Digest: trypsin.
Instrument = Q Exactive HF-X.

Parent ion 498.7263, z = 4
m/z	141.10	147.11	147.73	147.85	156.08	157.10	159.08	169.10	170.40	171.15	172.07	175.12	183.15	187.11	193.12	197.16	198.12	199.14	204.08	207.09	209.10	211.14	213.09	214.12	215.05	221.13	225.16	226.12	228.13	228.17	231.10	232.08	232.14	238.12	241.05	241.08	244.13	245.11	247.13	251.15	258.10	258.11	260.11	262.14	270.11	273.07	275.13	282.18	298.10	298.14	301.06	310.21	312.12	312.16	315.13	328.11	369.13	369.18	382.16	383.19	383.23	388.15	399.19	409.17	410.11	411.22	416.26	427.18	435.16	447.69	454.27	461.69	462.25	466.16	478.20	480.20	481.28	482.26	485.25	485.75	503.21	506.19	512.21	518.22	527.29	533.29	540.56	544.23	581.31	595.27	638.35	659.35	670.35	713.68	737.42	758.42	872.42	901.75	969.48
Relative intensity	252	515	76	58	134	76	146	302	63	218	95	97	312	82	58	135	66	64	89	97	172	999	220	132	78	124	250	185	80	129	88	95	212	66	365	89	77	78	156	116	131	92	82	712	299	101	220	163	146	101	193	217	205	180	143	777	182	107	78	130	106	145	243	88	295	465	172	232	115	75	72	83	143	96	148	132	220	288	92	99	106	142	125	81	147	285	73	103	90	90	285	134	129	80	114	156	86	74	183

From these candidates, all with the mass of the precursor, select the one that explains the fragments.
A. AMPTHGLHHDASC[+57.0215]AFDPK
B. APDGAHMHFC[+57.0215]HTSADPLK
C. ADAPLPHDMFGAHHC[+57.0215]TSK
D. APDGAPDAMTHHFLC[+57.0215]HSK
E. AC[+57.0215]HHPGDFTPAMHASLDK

Candidate E.

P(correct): 0.99
Ion assignments:
147.11	y1
204.08	a2
232.08	b2
244.13	y2-18
245.11	y2-17
262.14	y2
369.13	b3
388.15	b7^2
461.69	b8^2
462.25	y4
478.20	a4
485.25	y9^2
485.75	y9^2+i
503.21	b9-18^2
506.19	b4
512.21	b9^2
533.29	y5
670.35	y6
872.42	y8
969.48	y9